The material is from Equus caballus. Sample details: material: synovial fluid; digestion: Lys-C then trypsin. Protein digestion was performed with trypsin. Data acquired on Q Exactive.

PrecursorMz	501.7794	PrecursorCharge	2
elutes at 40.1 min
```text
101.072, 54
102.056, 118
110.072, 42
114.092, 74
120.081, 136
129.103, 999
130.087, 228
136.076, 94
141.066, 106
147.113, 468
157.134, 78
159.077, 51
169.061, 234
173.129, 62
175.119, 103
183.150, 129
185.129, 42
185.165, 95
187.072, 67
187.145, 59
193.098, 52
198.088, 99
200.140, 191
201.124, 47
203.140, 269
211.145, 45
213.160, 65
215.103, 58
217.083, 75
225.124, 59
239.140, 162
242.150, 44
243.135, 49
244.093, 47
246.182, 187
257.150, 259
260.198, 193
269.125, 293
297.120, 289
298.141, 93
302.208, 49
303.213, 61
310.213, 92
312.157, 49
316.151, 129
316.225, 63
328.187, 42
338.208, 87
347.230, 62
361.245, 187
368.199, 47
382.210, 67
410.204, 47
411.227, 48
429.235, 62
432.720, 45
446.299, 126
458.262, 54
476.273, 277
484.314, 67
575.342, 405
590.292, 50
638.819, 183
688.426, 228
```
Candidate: EGGALVDTLK
Conf.: very strong, 99%
Chemical formula: C43H75N11O16
Intensity explained: 51%
Bond coverage: 8 of 9
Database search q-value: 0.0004
Protein: Apolipoprotein B (APOB, A0A3Q2HRX3)
Location: 1020-1029
Measured neutral mass: 1001.544 Da
Marked peaks:
  102.056 a1
  129.103 y1-H2O
  130.087 y1-NH3
  147.113 y1
  159.077 a2
  169.061 b2-H2O
  187.072 b2
  242.150 int. GAL
  244.093 b3
  260.198 y2
  297.120 b4-H2O
  298.141 int. VDT-H2O
  316.151 int. VDT
  328.187 int. LVD
  361.245 y3
  410.204 b5-H2O
  429.235 int. LVDT
  458.262 y4-H2O
  476.273 y4
  575.342 y5
  688.426 y6